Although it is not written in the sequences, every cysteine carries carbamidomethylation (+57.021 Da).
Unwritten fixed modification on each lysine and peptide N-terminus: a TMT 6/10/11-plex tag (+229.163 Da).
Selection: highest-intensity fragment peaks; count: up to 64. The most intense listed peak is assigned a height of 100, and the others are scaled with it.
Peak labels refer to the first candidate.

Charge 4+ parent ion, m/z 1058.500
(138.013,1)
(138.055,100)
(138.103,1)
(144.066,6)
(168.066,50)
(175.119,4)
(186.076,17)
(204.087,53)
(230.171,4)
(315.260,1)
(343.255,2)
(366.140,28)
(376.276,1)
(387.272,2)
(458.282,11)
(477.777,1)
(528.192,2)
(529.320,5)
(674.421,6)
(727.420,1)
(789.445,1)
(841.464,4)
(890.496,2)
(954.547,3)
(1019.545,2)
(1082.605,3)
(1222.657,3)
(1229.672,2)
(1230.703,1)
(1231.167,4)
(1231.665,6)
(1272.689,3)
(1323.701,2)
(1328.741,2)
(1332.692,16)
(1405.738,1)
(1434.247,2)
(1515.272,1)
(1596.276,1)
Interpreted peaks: 138.055: oxonium HexNAc fragment, 204.087: oxonium HexNAc, 168.066: oxonium HexNAc-2H2O, 366.140: oxonium HexHexNAc, 186.076: oxonium HexNAc-H2O, 1332.692: Y1²⁺, 458.282: b_2, 1231.665: Y0²⁺ M+1, 144.066: oxonium HexNAc fragment, 674.421: y_6, 529.320: b_3, 175.119: y_1, 230.171: tag ion, 841.464: b_6, 1231.167: Y0²⁺, 954.547: b_7, 1082.605: b_8, 1434.247: Y2²⁺, 1229.672: b_9, 387.272: y_3, 343.255: b_1, 528.192: oxonium Hex2HexNAc, 890.496: y_8, 1019.545: y_9, 1328.741: b_10, 727.420: b_5, 1515.272: Y3²⁺, 789.445: y_7, 315.260: a_1, 1405.738: Y1+Fuc²⁺
Leading candidate: LDAPTNLQFVN(HexNAc4Hex5Fuc1)ETDSTVLVR isolated at M+1 (0.90)
Elemental formula: C173[13C]4H290N31[15N]O85; Matched intensity: 96%; Bond coverage: 15 of 19; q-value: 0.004; Source protein: Fibronectin (FN1, P02751); Position in protein: 997-1016; Stretches of unproven order: P4-T5, S15-V17, L18-V19

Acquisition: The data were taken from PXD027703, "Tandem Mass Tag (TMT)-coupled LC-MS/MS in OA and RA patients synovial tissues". Derived from Homo sapiens. Conditions of this sample: run type: fraction series; material: synovial tissue; mixed groups: rheumatoid arthritis pools and osteoarthritis pools; extract: high pH reversed-phase peptide fraction. Peptides were generated by digestion with trypsin. MS instrument: Q Exactive | fragmentation: HCD.